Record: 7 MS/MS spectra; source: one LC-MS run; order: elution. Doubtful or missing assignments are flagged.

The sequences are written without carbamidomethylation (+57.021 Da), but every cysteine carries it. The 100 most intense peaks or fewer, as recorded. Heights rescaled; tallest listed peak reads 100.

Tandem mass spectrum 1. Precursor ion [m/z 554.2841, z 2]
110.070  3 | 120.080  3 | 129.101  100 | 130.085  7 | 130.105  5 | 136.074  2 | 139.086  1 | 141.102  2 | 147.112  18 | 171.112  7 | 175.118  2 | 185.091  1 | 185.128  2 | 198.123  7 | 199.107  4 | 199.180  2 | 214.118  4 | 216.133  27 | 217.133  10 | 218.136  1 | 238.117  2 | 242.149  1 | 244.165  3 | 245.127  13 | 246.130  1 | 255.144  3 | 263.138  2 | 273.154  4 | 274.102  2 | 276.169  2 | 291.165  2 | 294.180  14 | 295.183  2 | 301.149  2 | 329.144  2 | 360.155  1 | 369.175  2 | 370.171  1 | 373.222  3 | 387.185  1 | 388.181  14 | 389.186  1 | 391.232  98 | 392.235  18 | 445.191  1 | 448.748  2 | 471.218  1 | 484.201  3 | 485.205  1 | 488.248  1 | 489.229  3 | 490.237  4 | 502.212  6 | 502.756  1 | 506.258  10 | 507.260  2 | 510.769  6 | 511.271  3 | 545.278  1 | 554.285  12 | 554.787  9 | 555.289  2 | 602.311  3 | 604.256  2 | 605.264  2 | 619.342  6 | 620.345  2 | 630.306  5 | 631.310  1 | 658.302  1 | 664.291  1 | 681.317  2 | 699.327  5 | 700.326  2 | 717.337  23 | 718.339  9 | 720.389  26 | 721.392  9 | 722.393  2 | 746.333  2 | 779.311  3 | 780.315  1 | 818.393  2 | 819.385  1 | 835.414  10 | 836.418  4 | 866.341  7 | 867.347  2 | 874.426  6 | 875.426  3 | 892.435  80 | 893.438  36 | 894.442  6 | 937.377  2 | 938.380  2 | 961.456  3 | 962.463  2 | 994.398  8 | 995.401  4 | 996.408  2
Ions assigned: y1-H2O (129.10), y3 (391.23), y8 (892.44), y8 M+1 (893.44), b2 (216.13), y6 (720.39), b7 (717.34), y1 (147.11), y3 M+1 (392.24), b4 (388.18), y2 (294.18), internal PF (245.13), p^2+ (554.29), internal PF-CO (217.13), y7 (835.41), y4 (506.26), b7 M+1 (718.34), y6 M+1 (721.39), p^2+ M+1 (554.79), b2-H2O (198.12), y1-NH3 (130.09), y8 M+2 (894.44), y8-H2O (874.43), y5 (619.34), y9^2+ (510.77), y1-H2O M+1 (130.11), b7-H2O (699.33), b2-NH3 (199.11), y7 M+1 (836.42), b3 (273.15), immonium F (120.08), y8-H2O M+1 (875.43), b3-H2O (255.14), b5 (489.23), y3-H2O (373.22), b6 (602.31), b9 (961.46), y9^2+ M+1 (511.27), y4 M+1 (507.26), p^2+ M+2 (555.29), internal KGN[+0.9840] (301.15), internal GN[+0.9840]T (274.10), y5 M+1 (620.35), b7-H2O M+1 (700.33), y2 M+1 (295.18), y2-H2O (276.17), y6 M+2 (722.39), b9 M+1 (962.46), y7-NH3 (818.39), internal PF-CO M+1 (218.14), internal GN[+0.9840]TI (387.19), b4 M+1 (389.19), p-H2O^2+ (545.28), internal N[+0.9840]TID (445.19), b5-H2O (471.22), internal PF M+1 (246.13), y4-H2O (488.25), internal DPF (360.16), b4-H2O (370.17)
Best candidate: SKGN[+0.9840]TIDPFK
Probability correct: 99%
Precursor error: -6.4 ppm | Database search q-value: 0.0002

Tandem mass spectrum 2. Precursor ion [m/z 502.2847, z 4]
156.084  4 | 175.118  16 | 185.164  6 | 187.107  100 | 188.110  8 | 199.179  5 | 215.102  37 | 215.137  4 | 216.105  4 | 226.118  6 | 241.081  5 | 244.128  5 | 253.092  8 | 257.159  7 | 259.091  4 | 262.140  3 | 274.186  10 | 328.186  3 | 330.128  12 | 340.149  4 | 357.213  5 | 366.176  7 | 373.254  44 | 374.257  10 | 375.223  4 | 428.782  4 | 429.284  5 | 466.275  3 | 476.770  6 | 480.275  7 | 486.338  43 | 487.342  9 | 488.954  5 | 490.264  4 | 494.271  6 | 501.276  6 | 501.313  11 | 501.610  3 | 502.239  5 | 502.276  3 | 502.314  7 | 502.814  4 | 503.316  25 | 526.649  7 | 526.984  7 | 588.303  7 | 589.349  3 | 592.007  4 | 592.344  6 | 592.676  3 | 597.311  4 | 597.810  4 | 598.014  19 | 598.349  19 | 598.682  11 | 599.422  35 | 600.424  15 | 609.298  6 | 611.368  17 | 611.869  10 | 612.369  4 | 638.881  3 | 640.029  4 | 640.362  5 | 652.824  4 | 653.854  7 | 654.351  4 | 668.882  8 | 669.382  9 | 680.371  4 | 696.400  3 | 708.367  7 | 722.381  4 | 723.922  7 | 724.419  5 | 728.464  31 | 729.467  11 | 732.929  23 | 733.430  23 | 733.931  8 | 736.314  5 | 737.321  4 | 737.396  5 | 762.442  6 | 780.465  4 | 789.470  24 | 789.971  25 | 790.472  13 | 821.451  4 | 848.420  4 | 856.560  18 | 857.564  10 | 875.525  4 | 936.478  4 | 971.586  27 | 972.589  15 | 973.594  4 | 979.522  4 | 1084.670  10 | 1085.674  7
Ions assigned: a2 (187.11), y3 (373.25), y4 (486.34), b2 (215.10), y5 (599.42), y6 (728.46), y8 (971.59), y13^2+ M+1 (789.97), y13^2+ (789.47), y12^2+ M+1 (733.43), y12^2+ (732.93), y15^3+ M+1 (598.35), y15^3+ (598.01), y7 (856.56), y10^2+ (611.37), y1 (175.12), y5 M+1 (600.42), y8 M+1 (972.59), y13^2+ M+2 (790.47), b3 (330.13), y6 M+1 (729.47), y15^3+ M+2 (598.68), y2 (274.19), y9 (1084.67), y10^2+ M+1 (611.87), y3 M+1 (374.26), y7 M+1 (857.56), y4 M+1 (487.34), p^3+ (669.38), a2 M+1 (188.11), y11^2+ (668.88), internal DH (253.09), y12^2+ M+2 (733.93), y12-H2O^2+ (723.92), y13^3+ M+1 (526.98), y9 M+1 (1085.67), y13^3+ (526.65), y2-NH3 (257.16), internal DHI (366.18), internal IKDH (494.27), y12-H2O^2+ M+1 (724.42), internal KD (244.13), internal IKD (357.21), y12^3+ (488.95), internal E[+14.0157]D-H2O (241.08), y7^2+ M+1 (429.28), y7^2+ (428.78), internal E[+14.0157]D (259.09), y8 M+2 (973.59), b2 M+1 (216.11), y13-H2O^2+ (780.47), y10^2+ M+2 (612.37), internal DVI (328.19)
Best candidate: AE[+14.0157]DVIKDHIDKELIVVR
Probability correct: 90%
Precursor error: -5.5 ppm | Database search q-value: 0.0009

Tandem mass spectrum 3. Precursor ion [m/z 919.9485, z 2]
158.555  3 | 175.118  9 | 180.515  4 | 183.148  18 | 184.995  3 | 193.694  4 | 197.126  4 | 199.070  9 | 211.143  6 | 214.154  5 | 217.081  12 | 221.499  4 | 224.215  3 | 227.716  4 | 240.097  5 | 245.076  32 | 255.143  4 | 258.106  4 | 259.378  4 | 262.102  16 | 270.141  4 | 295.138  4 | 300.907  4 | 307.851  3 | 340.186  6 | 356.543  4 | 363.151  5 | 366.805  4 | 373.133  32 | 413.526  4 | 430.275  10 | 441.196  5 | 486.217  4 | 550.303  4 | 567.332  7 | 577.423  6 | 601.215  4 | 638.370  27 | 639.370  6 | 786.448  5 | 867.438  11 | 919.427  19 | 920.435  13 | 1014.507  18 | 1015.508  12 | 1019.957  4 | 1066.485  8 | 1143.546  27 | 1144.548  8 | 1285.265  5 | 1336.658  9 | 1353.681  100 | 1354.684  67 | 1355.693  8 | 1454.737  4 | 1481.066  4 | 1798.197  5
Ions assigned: y12 (1353.68), y12 M+1 (1354.68), b3 (373.13), b2 (245.08), y10 (1143.55), y6 (638.37), y9 (1014.51), internal LP-CO (183.15), y9 M+1 (1015.51), a2 (217.08), y8 (867.44), y4 (430.28), y1 (175.12), y12-NH3 (1336.66), y12 M+2 (1355.69), y10 M+1 (1144.55), y5 (567.33), internal LP (211.14), internal PIE (340.19), y6 M+1 (639.37), internal EQ-H2O (240.10), y5-NH3 (550.30), b4 (486.22), internal EQ (258.11)
Best candidate: N[+0.9840]EQLPIEFNDAHAALR
Probability correct: 98%
Precursor error: -7.3 ppm | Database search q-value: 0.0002

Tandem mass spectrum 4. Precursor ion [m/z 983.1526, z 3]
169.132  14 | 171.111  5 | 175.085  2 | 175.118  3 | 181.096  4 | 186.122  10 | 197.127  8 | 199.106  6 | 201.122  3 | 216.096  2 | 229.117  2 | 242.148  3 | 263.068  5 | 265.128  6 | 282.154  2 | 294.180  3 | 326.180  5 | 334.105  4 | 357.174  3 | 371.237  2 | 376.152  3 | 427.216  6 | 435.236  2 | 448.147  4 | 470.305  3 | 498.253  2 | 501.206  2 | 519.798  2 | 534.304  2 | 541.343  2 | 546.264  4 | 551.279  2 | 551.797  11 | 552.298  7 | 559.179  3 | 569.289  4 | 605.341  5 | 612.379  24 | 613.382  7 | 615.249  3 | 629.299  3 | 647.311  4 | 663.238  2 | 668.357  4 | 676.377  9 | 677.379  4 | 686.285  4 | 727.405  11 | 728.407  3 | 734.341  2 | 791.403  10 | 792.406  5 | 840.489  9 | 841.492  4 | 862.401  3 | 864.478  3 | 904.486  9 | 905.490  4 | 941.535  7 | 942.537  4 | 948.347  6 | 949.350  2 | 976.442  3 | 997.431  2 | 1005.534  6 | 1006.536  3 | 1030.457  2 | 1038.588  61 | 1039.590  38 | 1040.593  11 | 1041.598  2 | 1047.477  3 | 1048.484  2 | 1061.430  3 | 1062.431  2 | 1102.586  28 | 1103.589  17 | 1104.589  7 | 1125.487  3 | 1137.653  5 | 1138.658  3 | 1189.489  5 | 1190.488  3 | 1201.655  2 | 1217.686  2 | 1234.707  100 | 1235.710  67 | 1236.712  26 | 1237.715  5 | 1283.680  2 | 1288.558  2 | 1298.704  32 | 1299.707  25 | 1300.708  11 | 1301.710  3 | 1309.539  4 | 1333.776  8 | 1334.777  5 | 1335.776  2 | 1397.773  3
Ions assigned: y12-CH4SO (1234.71), y12-CH4SO M+1 (1235.71), y10-CH4SO (1038.59), y10-CH4SO M+1 (1039.59), y12 (1298.70), y10 (1102.59), y12-CH4SO M+2 (1236.71), y12 M+1 (1299.71), y6-CH4SO (612.38), y10 M+1 (1103.59), y7-CH4SO (727.41), y10-CH4SO M+2 (1040.59), y12 M+2 (1300.71), y10^2+ (551.80), y7 (791.40), y6 (676.38), y8-CH4SO (840.49), y8 (904.49), y13-CH4SO (1333.78), y10^2+ M+1 (552.30), y6-CH4SO M+1 (613.38), y9-CH4SO (941.54), y10 M+2 (1104.59), internal PTID (427.22), y9 (1005.53), y12-CH4SO M+3 (1237.72), y13-CH4SO M+1 (1334.78), y11-CH4SO (1137.65), b4-H2O (326.18), y5 (605.34), y7 M+1 (792.41), y6 M+1 (677.38), y8-CH4SO M+1 (841.49), y8 M+1 (905.49), internal PTIDAA (569.29), y9-CH4SO M+1 (942.54), b12 (1309.54), y9 M+1 (1006.54), y7-CH4SO M+1 (728.41), y11-CH4SO M+1 (1138.66), internal PVP (294.18), y1 (175.12), y12 M+3 (1301.71), y13 (1397.77), internal AAV (242.15), y4-CH4SO (470.31), internal DLQ (357.17), b3 (216.10), y5-CH4SO (541.34), y13-CH4SO M+2 (1335.78), y3 (435.24), y10-CH4SO^2+ (519.80), y11 (1201.66), y3-CH4SO (371.24), internal PTIDA (498.25), y10-CH4SO M+3 (1041.60), y4 (534.30)
Best candidate: GTGKWTSQNAM[+31.9898]DLQVPVPTIDAAVIM[+15.9949]R
Probability correct: 65%
Lower-ranked matches: GTGKW[+31.9898]TSQNAMDLQVPVPTIDAAVIM[+15.9949]R (25%)

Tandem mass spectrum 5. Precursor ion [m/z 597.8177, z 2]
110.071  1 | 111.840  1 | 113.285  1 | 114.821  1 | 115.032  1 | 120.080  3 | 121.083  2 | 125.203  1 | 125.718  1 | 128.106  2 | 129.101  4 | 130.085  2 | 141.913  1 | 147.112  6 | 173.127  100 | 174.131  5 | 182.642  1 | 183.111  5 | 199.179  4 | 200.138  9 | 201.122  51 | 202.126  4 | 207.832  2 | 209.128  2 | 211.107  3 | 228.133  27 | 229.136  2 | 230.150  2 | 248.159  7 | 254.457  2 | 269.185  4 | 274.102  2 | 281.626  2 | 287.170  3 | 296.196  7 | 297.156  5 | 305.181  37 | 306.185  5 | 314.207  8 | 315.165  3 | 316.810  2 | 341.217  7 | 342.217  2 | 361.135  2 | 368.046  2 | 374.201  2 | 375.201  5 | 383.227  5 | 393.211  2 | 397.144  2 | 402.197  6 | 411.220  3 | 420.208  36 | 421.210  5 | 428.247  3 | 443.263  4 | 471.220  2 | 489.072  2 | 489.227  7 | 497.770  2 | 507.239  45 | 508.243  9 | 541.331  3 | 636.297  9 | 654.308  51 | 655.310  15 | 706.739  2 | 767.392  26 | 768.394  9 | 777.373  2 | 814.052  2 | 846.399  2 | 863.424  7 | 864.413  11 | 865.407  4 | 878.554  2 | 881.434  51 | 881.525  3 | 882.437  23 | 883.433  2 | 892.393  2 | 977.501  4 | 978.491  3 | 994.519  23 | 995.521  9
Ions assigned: a2 (173.13), y8 (881.43), b2 (201.12), y6 (654.31), y5 (507.24), y3 (305.18), y4 (420.21), internal IN (228.13), y7 (767.39), y9 (994.52), y8 M+1 (882.44), y6 M+1 (655.31), y8-NH3 (864.41), y9 M+1 (995.52), internal IN-CO (200.14), y5 M+1 (508.24), y6-H2O (636.30), y7 M+1 (768.39), b3 (314.21), y5-H2O (489.23), internal LIN (341.22), y8-H2O (863.42), b3-H2O (296.20), y2 (248.16), y1 (147.11), y4-H2O (402.20), y3 M+1 (306.19), y4 M+1 (421.21), b2-H2O (183.11), internal NLF (375.20), a2 M+1 (174.13), y1-H2O (129.10), b2 M+1 (202.13), b5 (541.33), b4 (428.25), b4-NH3 (411.22), immonium F (120.08), y3-H2O (287.17), y8 M+2 (883.43), internal IN M+1 (229.14), internal SN[+0.9840]GT (361.14), internal LIN M+1 (342.22), y1-NH3 (130.09), y2-H2O (230.15), internal N[+0.9840]GT (274.10)
Best candidate: SLINLFSN[+0.9840]GTK
Probability correct: 99%
Precursor error: -7.0 ppm | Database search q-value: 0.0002

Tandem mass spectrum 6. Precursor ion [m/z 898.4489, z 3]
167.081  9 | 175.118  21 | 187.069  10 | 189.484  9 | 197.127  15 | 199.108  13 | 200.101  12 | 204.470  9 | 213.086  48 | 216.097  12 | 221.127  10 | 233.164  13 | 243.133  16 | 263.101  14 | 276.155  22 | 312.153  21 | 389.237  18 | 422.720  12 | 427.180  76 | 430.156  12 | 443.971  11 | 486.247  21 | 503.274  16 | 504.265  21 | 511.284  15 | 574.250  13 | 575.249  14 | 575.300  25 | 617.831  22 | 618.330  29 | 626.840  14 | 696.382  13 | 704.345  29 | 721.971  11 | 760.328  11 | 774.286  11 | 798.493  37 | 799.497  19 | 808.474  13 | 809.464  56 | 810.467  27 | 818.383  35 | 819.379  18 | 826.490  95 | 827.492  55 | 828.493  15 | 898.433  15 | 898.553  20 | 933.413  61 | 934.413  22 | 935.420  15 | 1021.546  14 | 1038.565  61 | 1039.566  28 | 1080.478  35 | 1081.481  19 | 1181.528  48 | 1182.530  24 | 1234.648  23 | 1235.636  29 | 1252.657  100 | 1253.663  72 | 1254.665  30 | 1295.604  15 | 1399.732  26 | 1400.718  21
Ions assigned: b11 (1252.66), b7 (826.49), internal PDVD (427.18), b11 M+1 (1253.66), y8 (933.41), b9 (1038.57), b7-NH3 (809.46), b7 M+1 (827.49), y10 (1181.53), internal PD (213.09), a7 (798.49), y9 (1080.48), y7 (818.38), b11 M+2 (1254.67), y6 (704.35), b11-NH3 (1235.64), b11-NH3^2+ (618.33), b9 M+1 (1039.57), b7-NH3 M+1 (810.47), b12 (1399.73), y5 (575.30), y10 M+1 (1182.53), b11-H2O (1234.65), y8 M+1 (934.41), y2 (276.16), b11-H2O^2+ (617.83), y4 (504.27), b4-NH3 (486.25), internal PDV (312.15), y9 M+1 (1081.48), a7 M+1 (799.50), y3 (389.24), b4 (503.27), b4-H2O^2+ (243.13), y8 M+2 (935.42), b7 M+2 (828.49), b9-NH3 (1021.55), b11^2+ (626.84), internal DF (263.10), internal PDVDF (574.25), b6-NH3 (696.38), b7-H2O (808.47), internal N[+0.9840]NEA (430.16), b2 (200.10), internal AD (187.07)
Best candidate: QAFRPLLPDVDFITFN[+0.9840]NEADLEK
Probability correct: 90%
Lower-ranked matches: QAFRPLLPDVDFITFNN[+0.9840]EADLEK (10%)
Precursor error: -5.0 ppm | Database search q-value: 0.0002

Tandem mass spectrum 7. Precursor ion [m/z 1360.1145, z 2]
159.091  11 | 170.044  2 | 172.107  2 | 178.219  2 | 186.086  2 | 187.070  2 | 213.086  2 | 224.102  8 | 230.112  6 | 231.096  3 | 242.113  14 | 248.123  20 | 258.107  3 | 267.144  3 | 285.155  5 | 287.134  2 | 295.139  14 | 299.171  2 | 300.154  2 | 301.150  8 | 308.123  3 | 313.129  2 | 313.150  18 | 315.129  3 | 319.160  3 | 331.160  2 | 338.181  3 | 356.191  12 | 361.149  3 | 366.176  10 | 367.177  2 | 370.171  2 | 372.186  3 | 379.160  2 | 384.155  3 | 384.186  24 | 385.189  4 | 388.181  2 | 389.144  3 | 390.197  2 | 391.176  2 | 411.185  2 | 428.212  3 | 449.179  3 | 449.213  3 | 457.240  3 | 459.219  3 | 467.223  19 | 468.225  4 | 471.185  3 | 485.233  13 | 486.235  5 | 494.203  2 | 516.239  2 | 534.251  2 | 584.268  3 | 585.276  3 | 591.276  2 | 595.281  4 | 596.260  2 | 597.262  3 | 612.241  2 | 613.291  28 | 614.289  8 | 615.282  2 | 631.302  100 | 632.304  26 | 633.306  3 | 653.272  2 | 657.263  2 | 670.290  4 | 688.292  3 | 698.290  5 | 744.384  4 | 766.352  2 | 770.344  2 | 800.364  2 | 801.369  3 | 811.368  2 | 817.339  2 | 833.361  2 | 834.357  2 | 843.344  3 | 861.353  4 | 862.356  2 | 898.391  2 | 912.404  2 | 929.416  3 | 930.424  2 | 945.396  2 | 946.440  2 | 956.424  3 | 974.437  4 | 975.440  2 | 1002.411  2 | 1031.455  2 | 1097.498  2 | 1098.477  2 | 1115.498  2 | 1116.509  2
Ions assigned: y7 (631.30), y7-H2O (613.29), y7 M+1 (632.30), internal PGSAA (384.19), y2 (248.12), internal PGSA (313.15), internal PGS (242.11), internal PGSAAT (485.23), immonium W (159.09), y3-H2O (301.15), internal PGS-H2O (224.10), y7-H2O M+1 (614.29), y2-H2O (230.11), internal LGEW (486.24), b6 (698.29), y8 (744.38), b7 (861.35), b8 (974.44), internal PGSAA M+1 (385.19), y7 M+2 (633.31), internal GQE (315.13), internal SGY (308.12), internal WSD (389.14), internal SGYY (471.19), y4-H2O (372.19), y3 (319.16), b8-H2O (956.42), y2-NH3 (231.10), internal LGQE (428.21), internal GYY (384.16), y5-H2O (459.22), internal QE (258.11), b7-H2O (843.34), y10-NH3 (929.42), y11-NH3 (1115.50), y10-NH3 M+1 (930.42), internal WSGY (494.20), internal GQ (186.09), y11-NH3 M+1 (1116.51), internal GSAA (287.13), b7 M+1 (862.36), b8 M+1 (975.44), internal SAAT (331.16), internal ELG (300.15), y4 (390.20), internal LGQ (299.17), a7 M+1 (834.36), a7 (833.36), y6-H2O (516.24), internal GE (187.07), y10 (946.44), b9 (1031.46), b3 (391.18), y6 (534.25)
Best candidate: GFWSGYYLGQELGEWSDIPGSAATQ
Probability correct: 99%
Precursor error: -3.4 ppm | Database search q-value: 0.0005

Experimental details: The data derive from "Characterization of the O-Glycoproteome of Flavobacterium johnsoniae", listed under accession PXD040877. The biological source of the sample is Flavobacterium johnsoniae UW101. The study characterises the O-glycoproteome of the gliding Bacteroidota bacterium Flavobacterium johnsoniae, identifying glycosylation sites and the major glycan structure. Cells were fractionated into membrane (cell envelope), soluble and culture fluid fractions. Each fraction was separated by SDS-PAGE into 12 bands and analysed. Recorded for this sample: strain: UW101; material: soluble fraction; extract: SDS-PAGE gel bands, trypsin digest. Protein cleavage by trypsin. Mass spectrometer: Orbitrap Fusion Lumos.